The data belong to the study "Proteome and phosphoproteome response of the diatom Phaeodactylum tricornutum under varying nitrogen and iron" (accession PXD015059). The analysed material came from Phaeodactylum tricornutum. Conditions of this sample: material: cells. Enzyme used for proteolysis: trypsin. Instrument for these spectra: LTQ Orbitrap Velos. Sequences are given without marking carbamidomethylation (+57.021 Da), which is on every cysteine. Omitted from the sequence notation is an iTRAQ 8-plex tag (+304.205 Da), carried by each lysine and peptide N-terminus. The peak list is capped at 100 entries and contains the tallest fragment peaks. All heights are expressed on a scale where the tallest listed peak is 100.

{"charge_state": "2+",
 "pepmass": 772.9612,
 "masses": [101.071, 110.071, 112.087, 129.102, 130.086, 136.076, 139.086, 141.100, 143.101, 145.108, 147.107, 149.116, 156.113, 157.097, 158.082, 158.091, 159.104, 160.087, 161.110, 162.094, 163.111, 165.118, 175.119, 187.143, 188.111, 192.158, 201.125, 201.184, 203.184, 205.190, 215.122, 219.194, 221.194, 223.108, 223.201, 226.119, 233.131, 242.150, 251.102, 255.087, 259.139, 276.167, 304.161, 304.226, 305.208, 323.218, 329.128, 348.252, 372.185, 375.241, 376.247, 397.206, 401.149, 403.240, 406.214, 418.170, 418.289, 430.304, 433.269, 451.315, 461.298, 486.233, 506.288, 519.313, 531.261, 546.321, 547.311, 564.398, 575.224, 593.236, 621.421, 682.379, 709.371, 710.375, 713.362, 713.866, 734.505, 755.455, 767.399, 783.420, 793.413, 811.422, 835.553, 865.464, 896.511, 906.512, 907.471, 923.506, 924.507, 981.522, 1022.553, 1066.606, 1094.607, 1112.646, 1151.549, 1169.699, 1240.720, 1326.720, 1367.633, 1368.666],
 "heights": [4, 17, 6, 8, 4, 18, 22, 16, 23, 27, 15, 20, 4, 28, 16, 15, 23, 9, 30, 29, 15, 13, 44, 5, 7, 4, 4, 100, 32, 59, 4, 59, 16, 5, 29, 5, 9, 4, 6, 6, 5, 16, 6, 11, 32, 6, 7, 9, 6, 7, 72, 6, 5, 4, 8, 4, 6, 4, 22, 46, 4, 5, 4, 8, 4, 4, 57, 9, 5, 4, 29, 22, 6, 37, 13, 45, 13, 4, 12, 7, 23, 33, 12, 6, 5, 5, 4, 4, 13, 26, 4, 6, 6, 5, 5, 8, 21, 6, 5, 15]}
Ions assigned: 376.247 b1; 547.311 b3; 451.315 y1; 710.375 b4; 811.422 b5; 621.421 y3; 981.522 b7; 793.413 b5-H2O; 682.379 a4; 433.269 b2; 136.076 Imm-Y; 734.505 y4; 924.507 b6; 835.553 y5; 348.252 a1; 564.398 y2; 519.313 a3; 1094.607 b8; 1112.646 y7; 896.511 a6; 907.471 b6-NH3
Sequence: AGNYTLGLK 99%
PTMs: only the fixed ones | Chemical formula: C56[13C]14H117N17[15N]2O19 | Calculated monoisotopic mass: 1543.9184 Da | Precursor error: -6.8 ppm | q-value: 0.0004 | Protein: Large ribosomal subunit protein uL5c (rpl5, A0T0J1) | Position in protein: 143-151 | Measured neutral mass: 1543.908 Da